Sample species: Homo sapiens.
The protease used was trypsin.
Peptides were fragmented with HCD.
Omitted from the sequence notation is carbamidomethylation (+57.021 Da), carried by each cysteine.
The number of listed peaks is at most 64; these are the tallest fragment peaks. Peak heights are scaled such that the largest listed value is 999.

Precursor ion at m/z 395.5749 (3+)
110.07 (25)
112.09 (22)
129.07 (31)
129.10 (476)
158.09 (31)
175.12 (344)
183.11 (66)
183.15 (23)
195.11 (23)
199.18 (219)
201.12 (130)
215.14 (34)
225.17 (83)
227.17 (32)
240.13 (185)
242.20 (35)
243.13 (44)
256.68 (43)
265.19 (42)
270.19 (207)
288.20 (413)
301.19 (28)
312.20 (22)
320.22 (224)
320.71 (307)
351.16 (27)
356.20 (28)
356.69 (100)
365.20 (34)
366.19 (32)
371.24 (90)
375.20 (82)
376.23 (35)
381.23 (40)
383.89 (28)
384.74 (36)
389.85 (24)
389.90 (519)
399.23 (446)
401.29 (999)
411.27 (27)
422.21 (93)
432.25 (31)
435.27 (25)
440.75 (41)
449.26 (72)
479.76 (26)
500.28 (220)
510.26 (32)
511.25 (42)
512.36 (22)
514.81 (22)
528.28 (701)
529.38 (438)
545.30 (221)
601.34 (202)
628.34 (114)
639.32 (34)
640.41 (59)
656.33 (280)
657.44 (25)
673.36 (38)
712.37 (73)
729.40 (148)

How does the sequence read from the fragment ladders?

Precursor at m/z 395.5749 and 3+, hence neutral mass 1183.703 Da.

With water plus a proton (19.018) as the starting point, the y ladder from the C-terminus reads:
y1 175.12: +156.10 = R
y2 288.20: +113.08 = L/I
y3 401.29: +113.09 = L/I
y4 529.38: +128.09 = K
y5 657.44: +128.06 = Q
Gap between the last y ion and the whole peptide (MH+): 527.27 = a gap, left open

Beginning at a proton (1.007), read the b ions from the N-terminus:
b2 270.19: +269.18 = possibly L/I + R
b3 399.23: +129.04 = E
b4 528.28: +129.05 = E
b5 656.33: +128.05 = Q

These singly charged ions give only part of the sequence: <269.18>EEQKLLR. I and L are not distinguished.

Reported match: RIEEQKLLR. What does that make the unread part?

Gap 269.18 -> RI (269.185)
Total: 1183.704 Da calculated, 1183.703 Da from the precursor.

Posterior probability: 99%
Fragment ions: imm(R-NH3) 112.09 | y1-NH3 158.09 | y1 175.12 | internal-LL-CO 199.18 | internal-IE-CO 215.14 | internal-LL 227.17 | a2 242.20 | internal-IE 243.13 | y4-NH3^2 256.68 | y4^2 265.19 | b2 270.19 | y2 288.20 | y5-NH3^2 320.71 | a3 371.24 | b3-H2O 381.23 | y6-H2O^2 384.74 | prec-NH3^3 389.90 | b3 399.23 | y3 401.29 | b7-NH3^2 440.75 | b7^2 449.26 | a4 500.28 | b4-H2O 510.26 | b4-NH3 511.25 | y4-NH3 512.36 | y8^2 514.81 | b4 528.28 | y4 529.38 | a5 628.34 | y5-NH3 640.41 | b5 656.33 | y5 657.44